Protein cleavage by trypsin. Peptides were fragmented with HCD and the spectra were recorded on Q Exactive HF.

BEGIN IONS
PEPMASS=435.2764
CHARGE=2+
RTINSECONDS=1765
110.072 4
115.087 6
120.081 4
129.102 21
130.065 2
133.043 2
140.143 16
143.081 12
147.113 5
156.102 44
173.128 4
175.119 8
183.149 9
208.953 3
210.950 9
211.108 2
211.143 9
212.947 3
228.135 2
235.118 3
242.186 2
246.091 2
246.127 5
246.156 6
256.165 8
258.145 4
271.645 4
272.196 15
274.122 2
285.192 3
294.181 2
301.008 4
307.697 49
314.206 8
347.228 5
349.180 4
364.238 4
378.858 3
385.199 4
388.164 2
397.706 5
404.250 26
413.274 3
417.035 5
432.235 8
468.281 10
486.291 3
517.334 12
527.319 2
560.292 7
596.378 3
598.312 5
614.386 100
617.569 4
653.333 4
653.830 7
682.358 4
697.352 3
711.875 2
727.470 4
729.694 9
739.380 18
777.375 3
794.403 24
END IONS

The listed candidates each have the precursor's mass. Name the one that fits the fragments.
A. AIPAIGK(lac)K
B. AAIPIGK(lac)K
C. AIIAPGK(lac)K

B fits best. Series b and y, matched ions: 4 for A, 10 for B and 3 for C.

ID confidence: 90%
Ion assignments: 115.087 a2 | 129.102 y1-H2O | 143.081 b2 | 147.113 y1 | 256.165 b3 | 307.697 y5^2+ | 347.228 y2 | 364.238 y6^2+ | 404.250 y3 | 468.281 internal-PIGK(lac) | 517.334 y4 | 614.386 y5 | 727.470 y6